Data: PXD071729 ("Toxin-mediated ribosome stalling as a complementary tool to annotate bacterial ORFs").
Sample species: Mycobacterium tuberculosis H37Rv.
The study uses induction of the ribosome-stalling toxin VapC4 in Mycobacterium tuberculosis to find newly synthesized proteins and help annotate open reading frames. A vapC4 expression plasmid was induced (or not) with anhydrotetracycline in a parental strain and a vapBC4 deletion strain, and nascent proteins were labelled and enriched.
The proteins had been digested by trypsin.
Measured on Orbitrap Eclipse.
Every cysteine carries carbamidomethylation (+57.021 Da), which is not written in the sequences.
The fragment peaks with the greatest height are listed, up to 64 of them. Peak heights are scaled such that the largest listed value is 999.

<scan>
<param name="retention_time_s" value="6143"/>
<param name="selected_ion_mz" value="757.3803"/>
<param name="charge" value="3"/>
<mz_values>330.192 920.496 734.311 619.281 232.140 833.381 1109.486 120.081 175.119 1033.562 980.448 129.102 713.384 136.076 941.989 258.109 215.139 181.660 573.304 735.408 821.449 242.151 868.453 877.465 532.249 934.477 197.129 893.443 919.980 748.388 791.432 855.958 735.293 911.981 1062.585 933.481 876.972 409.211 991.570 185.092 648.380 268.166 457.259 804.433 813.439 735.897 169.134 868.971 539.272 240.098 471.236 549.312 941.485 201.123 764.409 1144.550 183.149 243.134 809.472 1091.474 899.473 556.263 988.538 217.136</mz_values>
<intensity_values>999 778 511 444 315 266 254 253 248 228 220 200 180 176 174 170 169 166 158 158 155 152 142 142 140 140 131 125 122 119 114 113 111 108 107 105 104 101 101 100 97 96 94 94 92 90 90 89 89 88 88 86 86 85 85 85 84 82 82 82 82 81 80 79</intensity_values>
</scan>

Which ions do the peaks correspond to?
175.119 -> y1, 232.140 -> y2, 532.249 -> y6, 619.281 -> y7, 734.311 -> y8, 833.381 -> y9, 980.448 -> y10, 1109.486 -> y11, 549.312 -> b6, 648.380 -> b7, 735.408 -> b8, 920.496 -> b10, 1033.562 -> b11, 1091.474 -> y11-H2O, 129.102 -> a2, 240.098 -> QE-H2O internal, 242.151 -> QI internal, 258.109 -> QE internal, 120.081 -> immonium F

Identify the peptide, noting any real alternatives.
- GVALAHVSGQIQEFVDSGAGN(+0.98)GR (probable)